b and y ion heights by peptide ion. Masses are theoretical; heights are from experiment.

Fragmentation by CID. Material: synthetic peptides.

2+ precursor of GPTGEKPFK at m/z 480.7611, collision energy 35
147.113[6] y1
155.081[6] b2
256.129[9] b3
260.168[1] y4++
294.181[4] y2
313.151[2] b4
353.200[2] y6++
391.234[21] y3
403.724[23] y7++
407.708[5] b8++
442.193[14] b5
452.250[100] y8++
519.329[17] y4
570.288[12] b6
648.372[8] y5
667.341[3] b7
705.393[38] y6
806.441[27] y7
814.409[25] b8

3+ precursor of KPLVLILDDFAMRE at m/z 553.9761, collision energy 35
304.162[15] y2
327.157[15] y5++
389.283[15] b7++
435.202[46] y3
438.307[15] b4
442.184[8] y7++
446.797[8] b8++
498.726[15] y8++
504.310[23] b9++
506.239[62] y4
577.845[31] b10++
611.810[15] y10++
613.363[31] b11++
653.308[23] y5
664.476[31] b6
678.883[15] b12++
756.934[100] b13++
768.334[31] y6
777.560[8] b7
883.361[15] y7

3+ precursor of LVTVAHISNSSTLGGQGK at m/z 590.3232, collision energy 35
213.160[8] b2
389.214[10] y4
446.236[60] y5
511.785[4] b10++
555.301[8] b11++
559.320[20] y6
574.799[4] y12++
605.825[6] b12++
660.367[16] y7
662.367[22] b13++
678.847[4] y14++
690.878[10] b14++
728.381[6] y15++
747.400[6] y8
778.905[100] y16++
783.418[4] b16++
828.439[4] y17++
834.432[2] y9

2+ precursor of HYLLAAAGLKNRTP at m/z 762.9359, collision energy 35
301.130[38] b2
373.219[2] y3
414.214[20] b3
464.272[2] y9++
487.262[2] y4
499.791[7] y10++
519.808[2] b10++
527.298[23] b4
556.333[10] y11++
598.335[45] b5
612.875[29] y12++
615.357[3] y5
654.880[2] b12++
669.372[100] b6
694.406[48] y13++
705.404[4] b13++
728.441[4] y6
740.409[22] b7
856.500[69] y8
910.515[4] b9
927.537[58] y9
998.574[73] y10
1038.609[5] b10
1111.658[50] y11
1224.742[60] y12
1387.806[5] y13